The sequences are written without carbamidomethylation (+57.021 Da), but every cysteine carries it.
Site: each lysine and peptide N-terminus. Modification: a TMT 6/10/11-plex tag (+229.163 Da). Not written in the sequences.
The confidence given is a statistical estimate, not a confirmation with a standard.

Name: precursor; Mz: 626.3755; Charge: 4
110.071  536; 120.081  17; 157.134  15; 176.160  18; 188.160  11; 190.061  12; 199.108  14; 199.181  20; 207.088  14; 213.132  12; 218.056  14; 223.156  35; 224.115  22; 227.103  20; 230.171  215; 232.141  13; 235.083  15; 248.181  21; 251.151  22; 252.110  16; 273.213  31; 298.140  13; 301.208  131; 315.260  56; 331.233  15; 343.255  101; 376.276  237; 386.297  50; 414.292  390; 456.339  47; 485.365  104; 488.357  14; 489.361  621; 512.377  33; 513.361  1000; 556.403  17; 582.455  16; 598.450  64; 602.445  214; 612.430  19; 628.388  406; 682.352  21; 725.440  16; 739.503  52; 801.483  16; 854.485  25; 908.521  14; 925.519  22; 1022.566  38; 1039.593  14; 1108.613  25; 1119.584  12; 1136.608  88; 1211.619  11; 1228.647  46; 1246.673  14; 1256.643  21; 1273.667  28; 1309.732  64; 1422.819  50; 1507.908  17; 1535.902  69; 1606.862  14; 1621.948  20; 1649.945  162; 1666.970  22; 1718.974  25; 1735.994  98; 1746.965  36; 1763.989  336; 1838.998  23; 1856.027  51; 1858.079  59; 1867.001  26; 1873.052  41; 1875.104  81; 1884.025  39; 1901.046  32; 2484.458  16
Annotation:
376.276 → y(1)
489.361 → y(2)
602.445 → y(3)
739.503 → y(4)
1875.104 → y(14)
343.255 → b(1)
456.339 → b(2)
513.361 → b(3)
628.388 → b(4)
725.440 → b(5)
854.485 → b(6)
925.519 → b(7)
1309.732 → b(10)
1422.819 → b(11)
1535.902 → b(12)
1649.945 → b(13)
1763.989 → b(14)
1901.046 → b(15)
1858.079 → y(14)-NH3
1746.965 → b(14)-NH3
1884.025 → b(15)-NH3
315.260 → a(1)
485.365 → a(3)
1507.908 → a(12)
1621.948 → a(13)
1735.994 → a(14)
1873.052 → a(15)
199.108 → int PE-CO
223.156 → int HI-CO
224.115 → int NH-CO
227.103 → int PE
251.151 → int HI
252.110 → int NH
298.140 → int PEA
682.352 → int PEALRD
110.071 → immonium H
230.171 → tag ion
Plausible peptides:
  ILGDPEALRDLLNNHILK, probability 0.99
Modifications: only the fixed ones | Precursor error: -0.3 ppm | Intensity explained: 77% | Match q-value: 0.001 | Order taken from the database: L8-D10

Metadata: Source species: Homo sapiens. Sample conditions: material: esophageal biopsy; multiplexed: Barrett's esophagus, paired adjacent normal and non-Barrett's control biopsies. Enzyme: trypsin. Acquisition instrument: Q Exactive HF-X. Fragment m/z values are singly charged equivalents where a charge could be assigned, and as recorded otherwise.